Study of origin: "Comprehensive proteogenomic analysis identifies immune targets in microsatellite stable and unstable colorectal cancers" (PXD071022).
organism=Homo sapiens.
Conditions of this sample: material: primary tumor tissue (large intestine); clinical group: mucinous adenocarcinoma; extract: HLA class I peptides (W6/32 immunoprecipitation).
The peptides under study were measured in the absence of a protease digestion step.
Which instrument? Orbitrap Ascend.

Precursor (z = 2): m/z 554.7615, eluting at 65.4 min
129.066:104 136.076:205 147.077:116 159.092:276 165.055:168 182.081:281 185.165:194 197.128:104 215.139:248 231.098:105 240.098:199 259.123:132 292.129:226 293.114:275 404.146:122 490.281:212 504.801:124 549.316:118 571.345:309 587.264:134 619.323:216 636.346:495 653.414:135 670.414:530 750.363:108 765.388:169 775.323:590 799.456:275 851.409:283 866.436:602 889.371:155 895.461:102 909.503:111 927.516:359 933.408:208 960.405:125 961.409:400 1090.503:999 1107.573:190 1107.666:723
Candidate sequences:
1. QETMEAMRI, probability 90%
PTMs: none | Molecular formula: C44H77N13O16S2 | Error: +2.9 ppm | Bonds covered: 4 of 8 | Protein's organism: Homo sapiens | Observed mass: 1107.508 Da | Order not fixed by the main ion series: Q1-E2, A6-I9
Peak annotations: 851.409 [y7] | 619.323 [y5] | 490.281 [y4] | 240.098 [b2-H2O] | 960.405 [b8-NH3] | 750.363 [y6]